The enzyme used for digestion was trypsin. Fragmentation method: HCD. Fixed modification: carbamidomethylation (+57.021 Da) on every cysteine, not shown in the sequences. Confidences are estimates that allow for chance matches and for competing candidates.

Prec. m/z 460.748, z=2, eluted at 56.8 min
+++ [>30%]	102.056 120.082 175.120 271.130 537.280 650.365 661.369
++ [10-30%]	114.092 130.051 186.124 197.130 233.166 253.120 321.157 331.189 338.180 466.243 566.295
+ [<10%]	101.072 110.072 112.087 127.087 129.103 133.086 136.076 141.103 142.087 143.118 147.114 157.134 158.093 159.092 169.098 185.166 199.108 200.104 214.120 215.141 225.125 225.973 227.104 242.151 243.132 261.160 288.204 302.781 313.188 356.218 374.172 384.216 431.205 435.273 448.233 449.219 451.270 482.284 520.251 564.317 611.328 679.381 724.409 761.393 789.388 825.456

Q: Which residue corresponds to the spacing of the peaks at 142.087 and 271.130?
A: Between the peaks lies a gap of 129.043, matching glutamate (E), for which the residue mass is 129.043.

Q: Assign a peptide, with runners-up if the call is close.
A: [Formyl]-LELAQYR
Chance of being right: 90%

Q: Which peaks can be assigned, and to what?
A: 537.28 -> y4, 102.06 -> E immonium, 650.37 -> y5, 175.12 -> y1, 271.13 -> b2, 466.24 -> y3, 338.18 -> y2, 253.12 -> b2-H2O, 321.16 -> y2-NH3, 114.09 -> a1, 136.08 -> Y immonium, 158.09 -> y1-NH3, 384.22 -> b3, 243.13 -> a2, 520.25 -> y4-NH3, 449.22 -> y3-NH3, 142.09 -> b1, 200.10 -> AQ internal, 313.19 -> LAQ internal, 761.39 -> y6-H2O, 101.07 -> Q immonium, 448.23 -> y3-H2O, 356.22 -> a3, 112.09 -> R-NH3 immonium

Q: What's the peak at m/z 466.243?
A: At m/z 466.243: y3, corresponding to the last 3 residues (QYR), charge 1+.

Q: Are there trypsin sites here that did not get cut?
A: Missed cleavages: none.